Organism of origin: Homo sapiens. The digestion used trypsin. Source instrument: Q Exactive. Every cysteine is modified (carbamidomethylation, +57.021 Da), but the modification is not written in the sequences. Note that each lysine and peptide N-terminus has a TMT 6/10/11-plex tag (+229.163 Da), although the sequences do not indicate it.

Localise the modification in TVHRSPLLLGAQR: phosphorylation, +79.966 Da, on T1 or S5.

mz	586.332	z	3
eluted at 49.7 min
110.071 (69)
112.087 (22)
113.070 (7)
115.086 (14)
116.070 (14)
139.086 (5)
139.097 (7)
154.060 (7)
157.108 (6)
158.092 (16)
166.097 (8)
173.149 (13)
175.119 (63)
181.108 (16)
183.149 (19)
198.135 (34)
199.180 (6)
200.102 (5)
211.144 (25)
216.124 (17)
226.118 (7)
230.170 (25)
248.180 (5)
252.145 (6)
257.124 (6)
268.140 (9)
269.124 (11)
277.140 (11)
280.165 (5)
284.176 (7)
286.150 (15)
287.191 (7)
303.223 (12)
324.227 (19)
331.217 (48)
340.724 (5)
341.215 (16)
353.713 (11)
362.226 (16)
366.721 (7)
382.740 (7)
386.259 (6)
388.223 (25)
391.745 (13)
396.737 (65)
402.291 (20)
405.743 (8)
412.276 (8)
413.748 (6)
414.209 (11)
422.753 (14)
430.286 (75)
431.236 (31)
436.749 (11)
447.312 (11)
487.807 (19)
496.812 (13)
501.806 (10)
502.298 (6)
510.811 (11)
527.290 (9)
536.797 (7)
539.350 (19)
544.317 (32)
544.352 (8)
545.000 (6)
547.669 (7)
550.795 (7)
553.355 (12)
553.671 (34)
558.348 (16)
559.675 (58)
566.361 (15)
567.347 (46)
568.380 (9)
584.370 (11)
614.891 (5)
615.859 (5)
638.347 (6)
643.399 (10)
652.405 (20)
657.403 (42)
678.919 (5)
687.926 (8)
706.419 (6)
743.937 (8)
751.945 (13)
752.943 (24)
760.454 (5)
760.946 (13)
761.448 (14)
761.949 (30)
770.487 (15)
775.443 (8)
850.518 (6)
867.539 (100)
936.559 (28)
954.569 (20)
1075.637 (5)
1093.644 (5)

Answer: S5 (TVHRS[+79.9663]PLLLGAQR). Modification at S5 explains b1 at 331.217, b2 at 430.286 and b3 at 567.347; modification at T1 does not.

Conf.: near certain, 99%
Peak identities:
- 175.119: y1
- 431.236: y4
- 216.124: y4 2+
- 544.317: y5
- 657.403: y6
- 770.487: y7
- 867.539: y8
- 331.217: b1
- 430.286: b2
- 567.347: b3
- 284.176: b3 2+
- 362.226: b4 2+
- 550.795: b7 2+
- 157.108: y1-H2O
- 158.092: y1-NH3
- 286.150: y2-NH3
- 414.209: y4-NH3
- 527.290: y5-NH3
- 850.518: y8-NH3
- 936.559: y9-H3PO4
- 412.276: b2-H2O
- 706.419: b4-NH3
- 353.713: b4-NH3 2+
- 396.737: b5-H3PO4 2+
- 501.806: b7-H3PO4 2+
- 558.348: b8-H3PO4 2+
- 614.891: b9-H3PO4 2+
- 643.399: b10-H3PO4 2+
- 678.919: b11-H3PO4 2+
- 303.223: a1
- 402.291: a2
- 539.350: a3
- 553.671: prec-H3PO4 3+
- 183.149: int PL-CO
- 200.102: int AQ
- 211.144: int PL
- 257.124: int GAQ
- 324.227: int PLL
- 110.071: H immonium
- 112.087: R-NH3 immonium
- 230.170: cleaved tag